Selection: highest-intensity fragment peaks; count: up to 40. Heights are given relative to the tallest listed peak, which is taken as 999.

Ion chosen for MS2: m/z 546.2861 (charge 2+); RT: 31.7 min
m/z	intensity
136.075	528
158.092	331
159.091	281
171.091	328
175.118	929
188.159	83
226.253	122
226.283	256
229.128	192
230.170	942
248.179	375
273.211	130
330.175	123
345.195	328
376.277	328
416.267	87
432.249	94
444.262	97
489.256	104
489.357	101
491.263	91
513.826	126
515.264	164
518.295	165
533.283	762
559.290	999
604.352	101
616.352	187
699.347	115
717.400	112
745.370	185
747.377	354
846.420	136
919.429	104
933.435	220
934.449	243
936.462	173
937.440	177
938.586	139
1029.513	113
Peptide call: [TMT6plex]-DVDWTAR (confidence 0.99)
Mass error: -3.1 ppm
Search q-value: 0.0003
From protein: Programmed cell death protein 2-like (PDCD2L, Q9BRP1)
Position in protein: 155-161
Organism: Homo sapiens
Neutral mass: 1090.558 Da
Peak identities:
m/z 559.290: b3
m/z 230.170: tag ion
m/z 175.118: y1
m/z 533.283: y4
m/z 747.377: y6
m/z 158.092: y1-NH3
m/z 345.195: b1
m/z 159.091: W immonium
m/z 229.128: y2-NH3
m/z 745.370: b4
m/z 515.264: y4-H2O
m/z 846.420: b5
m/z 330.175: y3-NH3
m/z 444.262: b2
m/z 416.267: a2

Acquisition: In terms of species, the sample is from Homo sapiens. Peptides were generated by digestion with trypsin. Setup: Orbitrap Fusion, HCD.